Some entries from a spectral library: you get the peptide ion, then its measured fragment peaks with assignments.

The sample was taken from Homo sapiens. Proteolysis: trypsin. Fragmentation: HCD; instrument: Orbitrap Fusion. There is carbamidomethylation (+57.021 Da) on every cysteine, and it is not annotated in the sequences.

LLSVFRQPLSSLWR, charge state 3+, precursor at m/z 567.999
- 120.081[45] imm. F
- 136.076[21]
- 158.093[10] y1-NH3
- 159.092[47] imm. W
- 159.113[36] int SV-CO
- 173.129[10] int LS-CO
- 173.450[12]
- 175.119[78] y1
- 183.149[10]
- 187.108[15] int SV
- 199.181[281] a2
- 201.124[12] int LS
- 227.176[81] b2
- 283.144[10]
- 287.150[27]
- 296.197[23] b3-H2O
- 314.208[15] b3
- 327.145[14]
- 344.172[39] y2-NH3
- 361.199[16] y2
- 415.210[10]
- 474.283[12] y3
- 490.278[44] int SVFR
- 561.315[32] y4
- 563.316[13] y9-NH3++
- 571.823[17] y9++
- 590.345[13]
- 618.340[38]
- 645.360[113] y10++
- 648.348[118] y5
- 694.895[87] y11++
- 695.396[91] y11++ M+1
- 723.400[18]
- 729.405[47] y12-H2O++
- 729.903[65] y12-NH3++
- 738.410[962] y12++
- 738.911[999] y12++ M+1
- 743.406[22]
- 743.905[30]
- 761.431[26] y6
- 785.947[34] y13-H2O++
- 786.451[43] y13-H2O++ M+1
- 794.954[175] y13++
- 795.454[225] y13++ M+1
- 800.477[25]
- 823.423[14]
- 828.479[25]
- 829.469[13]
- 844.507[15] b7
- 858.483[157] y7
- 915.505[12]
- 968.527[10] y8-H2O
- 969.522[23] y8-NH3
- 984.536[10]
- 986.545[68] y8
- 1002.529[19]
- 1087.621[24]
- 1115.627[46]
- 1116.616[30]
- 1125.619[21] y9-NH3
- 1272.682[24] y10-NH3
- 1273.696[37]
- 1274.717[23]
- 1301.693[19]
Certainty: confident, 99%

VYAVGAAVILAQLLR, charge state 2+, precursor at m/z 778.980
- 120.081[307]
- 129.102[85]
- 133.086[76]
- 135.080[113]
- 136.076[270] imm. Y
- 147.112[74]
- 148.048[128]
- 148.057[162]
- 148.080[87]
- 163.098[78]
- 163.112[887]
- 173.128[76]
- 175.119[104] y1
- 197.128[64]
- 201.124[93]
- 208.192[65]
- 228.133[74] int AVG
- 229.118[125]
- 235.144[251] a2
- 236.111[76]
- 263.139[447] b2
- 288.203[63] y2
- 292.166[70]
- 292.203[264]
- 298.140[126]
- 316.153[103]
- 326.171[69]
- 334.176[347] b3
- 338.208[67]
- 391.196[66] int YAVG
- 398.238[79]
- 453.235[72]
- 455.228[74]
- 457.234[73]
- 462.232[107]
- 533.277[103]
- 600.385[119] y5
- 713.467[226] y6
- 796.374[99]
- 826.549[406] y7
- 831.397[91]
- 874.430[136]
- 875.439[247]
- 890.408[92]
- 925.612[340] y8
- 926.627[119]
- 990.466[120]
- 996.663[345] y9
- 1001.504[136]
- 1007.549[91]
- 1013.521[263]
- 1067.697[211] y10
- 1124.720[999] y11
- 1141.569[165]
- 1142.588[144]
- 1223.776[274] y12
- 1240.655[91]
- 1294.815[260] y13
- 1295.835[136]
- 1329.325[78]
- 1393.699[284]
- 1394.701[307]
- 1395.730[87]
- 1411.043[77]
Certainty: confident, 99%